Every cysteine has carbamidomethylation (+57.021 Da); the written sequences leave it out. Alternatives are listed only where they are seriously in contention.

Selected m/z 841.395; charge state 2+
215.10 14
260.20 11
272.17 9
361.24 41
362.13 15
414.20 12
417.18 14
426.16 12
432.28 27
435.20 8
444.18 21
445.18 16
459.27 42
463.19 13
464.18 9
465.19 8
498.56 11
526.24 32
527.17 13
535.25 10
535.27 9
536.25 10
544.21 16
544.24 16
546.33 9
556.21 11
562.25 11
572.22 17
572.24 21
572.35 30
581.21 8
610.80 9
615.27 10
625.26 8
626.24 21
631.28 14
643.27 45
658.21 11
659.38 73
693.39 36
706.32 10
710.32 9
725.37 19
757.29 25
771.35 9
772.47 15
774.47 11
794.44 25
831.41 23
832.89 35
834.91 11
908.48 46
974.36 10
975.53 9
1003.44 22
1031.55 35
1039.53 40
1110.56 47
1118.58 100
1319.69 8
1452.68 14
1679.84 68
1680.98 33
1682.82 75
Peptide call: VDNDQAMNTFNATLK
Certainty: near certain, 99%
Also possible: none close
Formula: C70H112N20O26S
Calculated mass: 1680.7777 Da
Matched intensity: 34%
From protein: Polysaccharide deacetylase cpaM (cpaM, A0A0H3CCI5)
Residues: 289-303
Precursor neutral mass: 1680.775 Da
Specificity: one end was not made by the enzyme
Residues whose order the peaks leave open: V1-D2, N3-D4, L14-K15
Explained peaks: y10 = 1110.56, y8 = 908.48, b6 = 643.27, y3 = 361.24, y9 = 1039.53, y6 = 693.39, precursor-NH3++ = 832.89, y4 = 432.28, b7-NH3 = 757.29, y7 = 794.44, b6-NH3 = 626.24, b4 = 444.18, b5 = 572.22, b2 = 215.10, b4-H2O = 426.16, y2 = 260.20, y5 = 546.33, y11-H2O++ = 610.80, b6-H2O = 625.26

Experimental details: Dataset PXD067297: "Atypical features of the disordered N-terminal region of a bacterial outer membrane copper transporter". The biological source of the sample is Caulobacter vibrioides NA1000. Recorded for this sample: strain: NA1000; medium: PYE. The proteins had been digested by trypsin. Recorded on timsTOF Pro.